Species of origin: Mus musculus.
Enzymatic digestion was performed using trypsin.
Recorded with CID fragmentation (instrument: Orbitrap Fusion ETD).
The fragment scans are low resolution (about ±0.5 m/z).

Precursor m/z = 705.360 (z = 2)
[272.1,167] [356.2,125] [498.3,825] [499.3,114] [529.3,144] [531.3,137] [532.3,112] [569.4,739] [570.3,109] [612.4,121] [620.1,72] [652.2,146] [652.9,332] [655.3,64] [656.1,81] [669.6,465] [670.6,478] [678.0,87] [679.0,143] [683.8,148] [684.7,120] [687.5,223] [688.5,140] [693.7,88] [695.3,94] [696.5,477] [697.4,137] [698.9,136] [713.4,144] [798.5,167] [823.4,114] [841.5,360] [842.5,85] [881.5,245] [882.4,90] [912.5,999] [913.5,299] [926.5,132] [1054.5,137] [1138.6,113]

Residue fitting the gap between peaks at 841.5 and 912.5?
gap=71.0; residue=alanine (A); residue mass=71.0

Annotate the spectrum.
272.1	y2+ +PR
498.3	y4+ +PE
569.4	y5+ +A
697.4	y6+ +Q
798.5	y7+ +T
926.5	y8+ +Q
1054.5	y9+ +Q
620.1	y11++ +AL
655.3	y12++ +A
356.2	b4+
612.4	b6+ +QQ
713.4	b7+ +T
841.5	b8+ +Q
912.5	b9+ +A
1138.6	b11+ +PE
695.3	b7-H2O+
823.4	b8-H2O+
696.5	precursor-H2O++
499.3	y4+ iso1
570.3	y5+ iso1
842.5	b8+ iso1
913.5	b9+ iso1

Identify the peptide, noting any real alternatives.
[Carbamyl]-GAALQQTQAPEPR
Estimated probability: 90%

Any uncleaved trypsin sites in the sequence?
Missed sites: 0.